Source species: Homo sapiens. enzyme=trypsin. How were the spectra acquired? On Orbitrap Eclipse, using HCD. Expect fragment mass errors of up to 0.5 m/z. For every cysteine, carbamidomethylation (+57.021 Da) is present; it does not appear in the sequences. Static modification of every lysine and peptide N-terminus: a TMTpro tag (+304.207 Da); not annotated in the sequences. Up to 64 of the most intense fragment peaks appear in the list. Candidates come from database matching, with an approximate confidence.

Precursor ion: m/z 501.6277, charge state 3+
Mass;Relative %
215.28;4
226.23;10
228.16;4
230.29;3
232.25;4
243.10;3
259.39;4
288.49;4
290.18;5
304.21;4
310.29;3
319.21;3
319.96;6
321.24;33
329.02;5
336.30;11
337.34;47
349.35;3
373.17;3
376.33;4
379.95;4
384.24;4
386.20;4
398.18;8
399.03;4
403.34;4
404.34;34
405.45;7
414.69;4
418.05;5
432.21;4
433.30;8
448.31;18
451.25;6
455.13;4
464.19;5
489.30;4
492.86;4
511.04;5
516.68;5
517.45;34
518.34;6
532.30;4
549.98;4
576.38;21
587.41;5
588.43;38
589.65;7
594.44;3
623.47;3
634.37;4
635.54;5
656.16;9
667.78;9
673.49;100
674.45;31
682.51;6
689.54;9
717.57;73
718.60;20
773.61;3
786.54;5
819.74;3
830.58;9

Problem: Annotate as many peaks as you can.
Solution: 448.31 (y3 +CLR), 576.38 (y4 +Q), 673.49 (y5 +P), 337.34 (y5++), 786.54 (y6 +L), 404.34 (b1 +V), 517.45 (b2 +L), 588.43 (b3 +A), 717.57 (b4 +E), 830.58 (b5 +L), 656.16 (b9-H2O++), 376.33 (a1), 689.54 (a4), 405.45 (b1 isotope), 518.34 (b2 isotope), 674.45 (y5 isotope), 718.60 (b4 isotope)

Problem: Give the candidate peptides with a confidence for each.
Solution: VLAELPQCLR (near certain)

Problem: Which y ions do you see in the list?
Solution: y3, y4, y5 and y6.

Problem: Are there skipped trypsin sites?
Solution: It has none.

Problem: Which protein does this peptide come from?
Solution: Ras-related protein Rab-34 (RAB34, Q9BZG1), residues 12 to 21.

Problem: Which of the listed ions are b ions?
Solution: b1, b2, b3, b4 and b5.